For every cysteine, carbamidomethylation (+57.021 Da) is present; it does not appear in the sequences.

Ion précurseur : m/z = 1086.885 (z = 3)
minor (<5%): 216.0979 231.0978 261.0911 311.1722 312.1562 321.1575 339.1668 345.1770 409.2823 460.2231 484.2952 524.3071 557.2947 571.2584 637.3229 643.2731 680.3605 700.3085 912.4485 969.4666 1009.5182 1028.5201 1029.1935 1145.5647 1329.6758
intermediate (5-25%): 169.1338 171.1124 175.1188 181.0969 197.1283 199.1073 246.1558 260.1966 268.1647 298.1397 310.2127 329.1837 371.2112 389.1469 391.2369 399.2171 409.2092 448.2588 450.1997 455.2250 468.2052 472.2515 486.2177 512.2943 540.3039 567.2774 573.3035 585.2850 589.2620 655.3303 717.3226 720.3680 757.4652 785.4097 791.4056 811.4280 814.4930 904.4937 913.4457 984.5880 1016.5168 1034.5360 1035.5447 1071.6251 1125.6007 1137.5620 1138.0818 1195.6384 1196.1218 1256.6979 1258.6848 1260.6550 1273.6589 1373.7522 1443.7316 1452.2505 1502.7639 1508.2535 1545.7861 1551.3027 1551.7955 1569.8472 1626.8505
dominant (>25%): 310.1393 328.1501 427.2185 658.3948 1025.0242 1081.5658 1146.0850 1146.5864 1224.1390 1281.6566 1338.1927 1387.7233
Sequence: LSQMEQPVLVDTGFSGPSEGQSGLGVPLGMLK (confidence 99%)
Mods: none | Chemical formula: C142H232N36O47S2 | Calculated monoisotopic mass: 3257.6312 Da | Bond coverage: 17 of 31 | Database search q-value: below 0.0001 | Protein: Uncharacterized protein (SPO1066, Q5LUI8) | Species: Ruegeria pomeroyi | Observed mass: 3257.633 Da | Residues whose order the peaks leave open: L1-Q3, P7-V8, L9-V10, D11-S15, P17-E19, G20-Q21, G23-L24, P27-L28, L31-K32
Peak assignments:
260.1966	y2
268.1647	PLG internal
310.2127	PVL internal
311.1722	b3-H2O
312.1562	b3-NH3
329.1837	b3
389.1469	QME internal
391.2369	y3
409.2823	PVLV internal
448.2588	y4
460.2231	b4
524.3071	PVLVD internal
571.2584	b5-H2O
589.2620	b5
658.3948	y6
717.3226	b6
757.4652	y7
785.4097	y16 2+
814.4930	y8
913.4457	b8
984.5880	y10
1071.6251	y11
1125.6007	b10
1256.6979	y13
1569.8472	y16
1626.8505	y17
Another precursor seems to contribute: SAPTEVLDGVELPSYRGDIINELAFTPEAR [z=3] - y1 175.1188, y2 246.1558, y4 472.2515, b5 486.2177, b6 585.2850, y6 720.3680, y7 791.4056, y8 904.4937, y11 1260.6550, y14 1545.7861

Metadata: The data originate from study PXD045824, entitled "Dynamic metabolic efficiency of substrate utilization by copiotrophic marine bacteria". Organisms in this study: Alteromonas macleodii and Ruegeria pomeroyi DSS-3. Experimental condition: strain: DSS-3; material: cells; medium: acetate. Digestion enzyme: trypsin. Analysis was carried out on Orbitrap Fusion.